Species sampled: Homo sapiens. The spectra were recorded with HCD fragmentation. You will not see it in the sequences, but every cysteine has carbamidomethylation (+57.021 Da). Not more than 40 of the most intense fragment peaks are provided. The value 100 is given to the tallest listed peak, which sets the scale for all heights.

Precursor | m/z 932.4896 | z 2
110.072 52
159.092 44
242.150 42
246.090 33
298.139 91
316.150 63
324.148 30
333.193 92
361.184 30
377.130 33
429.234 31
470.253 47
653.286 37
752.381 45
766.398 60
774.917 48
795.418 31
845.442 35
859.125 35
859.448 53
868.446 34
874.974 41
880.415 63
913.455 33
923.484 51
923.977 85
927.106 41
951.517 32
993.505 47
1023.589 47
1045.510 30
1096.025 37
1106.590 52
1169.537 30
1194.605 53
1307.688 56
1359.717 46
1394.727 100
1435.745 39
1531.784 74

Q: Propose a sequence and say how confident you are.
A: {"DTVLQLNERPVEHWK": "almost certain, 99%"}

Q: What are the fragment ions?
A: 110.072: Imm-H | 159.092: Imm-W | 242.150: LQ internal | 298.139: b3-H2O | 316.150: b3 | 324.148: HW internal | 333.193: y2 | 429.234: b4 | 470.253: y3 | 766.398: b13++ | 774.917: y12++ | 795.418: y6 | 874.974: y14++ | 913.455: b8 | 923.484: prec-H2O++ | 923.977: prec-NH3++ | 951.517: y7 | 1194.605: y9 | 1307.688: y10 | 1394.727: b12 | 1435.745: y11 | 1531.784: b13